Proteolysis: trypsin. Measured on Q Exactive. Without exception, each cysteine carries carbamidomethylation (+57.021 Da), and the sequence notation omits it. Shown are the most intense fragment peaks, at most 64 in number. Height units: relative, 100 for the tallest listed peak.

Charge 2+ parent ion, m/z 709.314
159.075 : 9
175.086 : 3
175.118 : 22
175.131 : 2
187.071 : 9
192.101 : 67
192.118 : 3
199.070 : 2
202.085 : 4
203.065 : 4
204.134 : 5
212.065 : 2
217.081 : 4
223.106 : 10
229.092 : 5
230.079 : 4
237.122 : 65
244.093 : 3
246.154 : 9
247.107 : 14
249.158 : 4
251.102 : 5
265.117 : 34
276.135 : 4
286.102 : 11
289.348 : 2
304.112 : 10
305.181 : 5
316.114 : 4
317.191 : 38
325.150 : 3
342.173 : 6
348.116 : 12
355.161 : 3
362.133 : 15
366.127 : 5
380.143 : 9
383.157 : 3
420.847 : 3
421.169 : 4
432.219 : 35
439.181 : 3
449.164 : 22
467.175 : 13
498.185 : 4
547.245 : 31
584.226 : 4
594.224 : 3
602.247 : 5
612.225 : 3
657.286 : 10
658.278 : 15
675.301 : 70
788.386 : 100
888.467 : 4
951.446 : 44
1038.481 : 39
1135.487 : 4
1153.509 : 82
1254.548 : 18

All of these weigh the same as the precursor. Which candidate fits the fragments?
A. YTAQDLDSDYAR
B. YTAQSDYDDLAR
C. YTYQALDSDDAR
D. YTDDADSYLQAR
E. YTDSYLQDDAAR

Select E (YTDSYLQDDAAR).

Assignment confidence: very high
Fragment matches: 175.118 y1, 246.154 y2, 317.191 y3, 432.219 y4, 547.245 y5, 675.301 y6, 788.386 y7, 951.446 y8, 1038.481 y9, 1153.509 y10, 1254.548 y11, 265.117 b2, 380.143 b3, 467.175 b4, 657.286 y6-H2O, 658.278 y6-NH3, 1135.487 y10-H2O, 247.107 b2-H2O, 362.133 b3-H2O, 449.164 b4-H2O, 612.225 b5-H2O, 237.122 a2, 439.181 a4, 159.075 int(DA-CO), 187.071 int(DA), 199.070 int(TD-H2O), 203.065 int(DS), 217.081 int(TD), 223.106 int(SY-CO), 244.093 int(QD), 251.102 int(SY), 286.102 int(TDS-H2O), 304.112 int(TDS), 348.116 int(DSY-H2O), 366.127 int(DSY)